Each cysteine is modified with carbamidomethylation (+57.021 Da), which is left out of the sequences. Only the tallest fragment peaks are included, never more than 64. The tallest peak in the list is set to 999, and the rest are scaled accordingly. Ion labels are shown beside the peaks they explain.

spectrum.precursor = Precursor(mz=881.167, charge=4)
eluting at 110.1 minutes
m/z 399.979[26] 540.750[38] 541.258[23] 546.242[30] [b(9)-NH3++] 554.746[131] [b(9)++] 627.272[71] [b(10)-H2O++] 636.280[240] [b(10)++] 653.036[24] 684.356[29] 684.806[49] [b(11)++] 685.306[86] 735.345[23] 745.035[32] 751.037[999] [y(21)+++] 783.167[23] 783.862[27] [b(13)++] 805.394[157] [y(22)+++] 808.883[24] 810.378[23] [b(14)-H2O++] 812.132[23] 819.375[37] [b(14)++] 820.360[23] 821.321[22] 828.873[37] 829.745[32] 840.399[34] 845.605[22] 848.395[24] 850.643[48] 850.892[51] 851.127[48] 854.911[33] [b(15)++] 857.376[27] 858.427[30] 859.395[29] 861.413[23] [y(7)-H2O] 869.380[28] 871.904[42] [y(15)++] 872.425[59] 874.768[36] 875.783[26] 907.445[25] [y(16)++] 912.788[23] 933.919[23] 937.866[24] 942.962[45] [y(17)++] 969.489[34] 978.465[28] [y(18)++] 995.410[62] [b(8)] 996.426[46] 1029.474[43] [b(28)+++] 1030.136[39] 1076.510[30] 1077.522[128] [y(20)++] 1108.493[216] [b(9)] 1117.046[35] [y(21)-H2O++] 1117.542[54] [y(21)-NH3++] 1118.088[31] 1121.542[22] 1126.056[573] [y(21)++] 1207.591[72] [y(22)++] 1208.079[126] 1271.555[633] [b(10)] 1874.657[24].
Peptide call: RSESYQEDIYPPTAAAQPSLTAHEWLSGM[+15.9949]NR, 0.85; other, 0.15
PTMs: oxidation on M29; Molecular formula: C152H229N43O52S; Calculated mass: 3520.6317 Da; Share of listed intensity explained: 74%; Source protein: Coronin-2A (Coro2a, Q8C0P5); Residues: 360-390

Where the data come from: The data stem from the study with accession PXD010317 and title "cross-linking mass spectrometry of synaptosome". Species sampled: Mus musculus. Conditions of this sample: run type: fraction series; strain: C57BL/6; material: cerebellum; extract: synaptosome fraction; treatment: DSSO cross-linking; fraction: SCX fraction 18. Enzyme used for proteolysis: trypsin. The peptide ions were fragmented by CID; the mass spectrometer was LTQ Orbitrap Elite.